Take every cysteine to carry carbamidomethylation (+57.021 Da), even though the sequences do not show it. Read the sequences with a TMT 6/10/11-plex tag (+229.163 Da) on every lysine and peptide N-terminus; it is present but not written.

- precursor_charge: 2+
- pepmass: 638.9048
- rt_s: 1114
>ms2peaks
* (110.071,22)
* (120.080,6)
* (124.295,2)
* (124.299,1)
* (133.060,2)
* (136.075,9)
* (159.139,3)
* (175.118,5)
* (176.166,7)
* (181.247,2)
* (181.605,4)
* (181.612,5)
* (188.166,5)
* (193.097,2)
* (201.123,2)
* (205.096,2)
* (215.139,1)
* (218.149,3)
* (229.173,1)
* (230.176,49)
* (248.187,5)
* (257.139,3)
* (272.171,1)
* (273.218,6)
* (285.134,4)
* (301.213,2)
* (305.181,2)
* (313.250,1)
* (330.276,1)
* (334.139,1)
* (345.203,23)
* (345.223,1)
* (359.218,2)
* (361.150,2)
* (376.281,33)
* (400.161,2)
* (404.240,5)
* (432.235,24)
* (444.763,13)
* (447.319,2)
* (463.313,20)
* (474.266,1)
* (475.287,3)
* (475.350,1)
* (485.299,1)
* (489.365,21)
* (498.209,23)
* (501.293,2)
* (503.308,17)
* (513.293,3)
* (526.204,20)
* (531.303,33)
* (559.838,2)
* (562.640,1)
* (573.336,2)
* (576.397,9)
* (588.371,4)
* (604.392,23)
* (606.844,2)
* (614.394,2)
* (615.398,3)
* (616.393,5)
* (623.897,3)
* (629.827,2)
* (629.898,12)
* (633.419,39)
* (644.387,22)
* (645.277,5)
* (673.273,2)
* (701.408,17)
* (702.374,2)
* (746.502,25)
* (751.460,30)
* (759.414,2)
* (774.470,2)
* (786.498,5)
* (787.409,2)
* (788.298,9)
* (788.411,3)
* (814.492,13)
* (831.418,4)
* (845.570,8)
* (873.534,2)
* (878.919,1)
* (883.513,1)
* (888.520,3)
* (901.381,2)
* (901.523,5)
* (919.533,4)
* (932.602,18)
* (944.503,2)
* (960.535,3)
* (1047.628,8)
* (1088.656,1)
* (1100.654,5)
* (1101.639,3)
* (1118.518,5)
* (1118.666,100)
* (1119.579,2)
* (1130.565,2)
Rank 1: DSVIGLSK, probability 99%
Modifications: only the fixed ones | Formula: C51[13C]8H103N11[15N]2O17 | Calculated mass: 1275.7804 Da | Mass error: +11.5 ppm | Share of listed intensity explained: 41% | Bonds covered: 7 of 7 | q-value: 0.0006 | Taxon: Escherichia coli | Residues whose order the peaks leave open: none
Fragment ions:
- b1, 345.203
- y1, 376.281
- a2, 404.240
- b2, 432.235
- y2, 463.313
- a3, 503.308
- b3-H2O, 513.293
- b3, 531.303
- y3, 576.397
- y4-H2O, 615.398
- y4-NH3, 616.393
- p-H2O++, 629.898
- y4, 633.419
- b4, 644.387
- b5, 701.408
- y5, 746.502
- a6, 786.498
- b6, 814.492
- y6, 845.570
- a7, 873.534
- b7-H2O, 883.513
- b7, 901.523
- y7, 932.602

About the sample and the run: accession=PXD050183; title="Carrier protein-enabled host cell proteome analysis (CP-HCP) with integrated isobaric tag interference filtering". The sample is from Escherichia coli. Conditions of this sample: strain: DH5-alpha; material: cell lysate digest; medium: LB broth. The proteins had been digested by trypsin. Which instrument and fragmentation? Orbitrap Fusion and HCD.